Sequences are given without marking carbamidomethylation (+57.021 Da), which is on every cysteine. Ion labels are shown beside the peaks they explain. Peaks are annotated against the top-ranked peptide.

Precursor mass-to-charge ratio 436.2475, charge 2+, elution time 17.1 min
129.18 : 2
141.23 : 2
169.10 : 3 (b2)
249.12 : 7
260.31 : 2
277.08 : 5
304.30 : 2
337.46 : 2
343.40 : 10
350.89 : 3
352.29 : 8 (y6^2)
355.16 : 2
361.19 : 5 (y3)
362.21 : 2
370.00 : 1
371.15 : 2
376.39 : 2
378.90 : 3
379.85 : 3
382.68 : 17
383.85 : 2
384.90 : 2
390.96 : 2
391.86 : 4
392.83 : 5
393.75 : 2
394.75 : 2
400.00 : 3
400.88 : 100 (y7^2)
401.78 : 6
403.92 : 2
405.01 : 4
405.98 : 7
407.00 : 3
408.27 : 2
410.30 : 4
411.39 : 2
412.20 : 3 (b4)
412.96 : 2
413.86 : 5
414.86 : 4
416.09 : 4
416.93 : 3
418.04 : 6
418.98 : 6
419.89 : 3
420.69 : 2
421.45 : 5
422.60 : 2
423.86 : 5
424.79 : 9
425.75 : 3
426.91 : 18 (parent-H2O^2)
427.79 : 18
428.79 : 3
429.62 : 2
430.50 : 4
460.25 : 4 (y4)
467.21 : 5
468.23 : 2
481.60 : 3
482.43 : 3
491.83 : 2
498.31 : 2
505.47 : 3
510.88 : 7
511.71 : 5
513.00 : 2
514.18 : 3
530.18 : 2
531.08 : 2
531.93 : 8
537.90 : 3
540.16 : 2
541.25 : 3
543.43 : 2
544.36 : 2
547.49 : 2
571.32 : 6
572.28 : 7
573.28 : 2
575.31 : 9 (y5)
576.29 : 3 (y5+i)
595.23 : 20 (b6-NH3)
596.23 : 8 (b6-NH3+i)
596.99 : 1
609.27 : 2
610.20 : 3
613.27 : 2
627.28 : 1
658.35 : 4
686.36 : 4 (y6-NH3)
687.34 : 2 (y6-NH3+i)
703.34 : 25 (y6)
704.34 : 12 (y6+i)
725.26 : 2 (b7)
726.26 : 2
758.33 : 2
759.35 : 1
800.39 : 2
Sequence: APQDVTLK (firm)
Modified residues: none
Chemical formula: C38H66N10O13
Monoisotopic mass: 870.4811 Da
Error: -0.7 ppm
Protein match: Oncostatin-M-specific receptor subunit beta (Osmr, O70458)
Organism: Mus musculus
Residues the ladder does not order: T6-L7

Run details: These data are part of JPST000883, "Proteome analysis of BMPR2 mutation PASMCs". The sample was sourced from Mus musculus. Experimental condition: material: pulmonary artery smooth muscle cells; genotype: BMPR2 mutant, PERK conditional knockout; treatment: hypoxia. Peptides were produced with trypsin as the protease. The instrument used was Orbitrap Fusion ETD. Fragment m/z values are accurate only to about 0.5.